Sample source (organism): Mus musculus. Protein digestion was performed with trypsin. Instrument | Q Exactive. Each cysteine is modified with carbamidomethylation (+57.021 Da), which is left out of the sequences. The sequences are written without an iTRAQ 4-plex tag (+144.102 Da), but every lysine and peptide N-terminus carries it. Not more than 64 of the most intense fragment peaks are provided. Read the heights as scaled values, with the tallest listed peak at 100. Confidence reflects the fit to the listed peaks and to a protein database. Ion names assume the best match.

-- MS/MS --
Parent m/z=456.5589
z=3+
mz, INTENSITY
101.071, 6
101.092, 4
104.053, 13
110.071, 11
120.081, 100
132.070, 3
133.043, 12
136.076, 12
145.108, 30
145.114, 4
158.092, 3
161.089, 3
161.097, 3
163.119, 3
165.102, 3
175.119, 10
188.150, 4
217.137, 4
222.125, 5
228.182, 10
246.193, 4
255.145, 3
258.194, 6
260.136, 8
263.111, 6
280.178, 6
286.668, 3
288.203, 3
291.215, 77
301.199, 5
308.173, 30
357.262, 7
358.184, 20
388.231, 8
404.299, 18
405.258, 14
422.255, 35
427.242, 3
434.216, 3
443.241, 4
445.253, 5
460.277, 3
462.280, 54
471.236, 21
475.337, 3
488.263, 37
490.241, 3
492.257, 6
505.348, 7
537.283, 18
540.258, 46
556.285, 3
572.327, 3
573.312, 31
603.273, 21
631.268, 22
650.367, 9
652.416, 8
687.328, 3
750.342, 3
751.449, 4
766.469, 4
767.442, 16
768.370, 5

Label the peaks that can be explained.
y1 +K	291.215
y2 +N	405.258
y3 +G	462.280
b1 +Y	308.173
b2 +Y	471.236
b3 +C	631.268
y2-17	388.231
y3-17	445.253
y4-18	572.327
y4-17	573.312
a1	280.178
a2	443.241
a3	603.273
imm(Q)	101.071
imm(F)	120.081
imm(C(cam))	133.043
imm(Y)	136.076
whole tag	145.108

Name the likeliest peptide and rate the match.
YYCFQGNK (0.99)